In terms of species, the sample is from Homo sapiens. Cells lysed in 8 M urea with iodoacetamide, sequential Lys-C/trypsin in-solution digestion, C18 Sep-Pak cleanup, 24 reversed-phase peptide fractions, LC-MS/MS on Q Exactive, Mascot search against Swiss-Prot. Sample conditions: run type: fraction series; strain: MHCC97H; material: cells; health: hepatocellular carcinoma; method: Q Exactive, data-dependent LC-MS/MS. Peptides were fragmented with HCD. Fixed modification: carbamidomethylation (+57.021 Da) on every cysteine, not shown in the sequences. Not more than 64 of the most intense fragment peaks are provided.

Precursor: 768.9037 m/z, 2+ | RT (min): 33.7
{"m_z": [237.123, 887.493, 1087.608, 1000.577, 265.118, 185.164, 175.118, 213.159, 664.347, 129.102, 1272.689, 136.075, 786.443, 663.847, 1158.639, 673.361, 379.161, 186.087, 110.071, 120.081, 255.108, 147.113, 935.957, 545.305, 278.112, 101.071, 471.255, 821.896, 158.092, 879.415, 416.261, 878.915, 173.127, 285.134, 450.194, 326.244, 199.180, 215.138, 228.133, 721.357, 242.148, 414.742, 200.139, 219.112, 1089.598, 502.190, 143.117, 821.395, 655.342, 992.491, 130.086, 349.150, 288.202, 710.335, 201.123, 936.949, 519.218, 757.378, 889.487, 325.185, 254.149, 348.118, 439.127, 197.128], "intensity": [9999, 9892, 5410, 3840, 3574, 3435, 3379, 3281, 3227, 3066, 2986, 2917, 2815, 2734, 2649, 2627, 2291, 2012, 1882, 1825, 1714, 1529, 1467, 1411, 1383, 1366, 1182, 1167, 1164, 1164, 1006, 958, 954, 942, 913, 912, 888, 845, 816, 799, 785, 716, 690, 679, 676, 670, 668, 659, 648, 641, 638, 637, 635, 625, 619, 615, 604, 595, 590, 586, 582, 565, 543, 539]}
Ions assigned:
immonium Q	101.071
immonium Y	136.075
y1-NH3	158.092
int SI-CO	173.127
y1	175.118
int NA	186.087
int IT-H2O	197.128
int SI	201.123
int IT	215.138
a2	237.123
int LQ	242.148
b2	265.118
int YN	278.112
y2	288.202
int YNA	349.150
b3	379.161
y3	416.261
b4	450.194
b5-H2O	519.218
y4	545.305
y5	673.361
y6	786.443
y7	887.493
y8	1000.577
y9	1087.608
y10	1158.639
y11	1272.689
Candidate: TYNASITLQEQLR
Match probability: 99%
Chemical formula: C66H109N19O23
Monoisotopic mass: 1535.7944 Da
Share of listed intensity explained: 60%
Taxon: Homo sapiens
Order not fixed by the main ion series: T1-Y2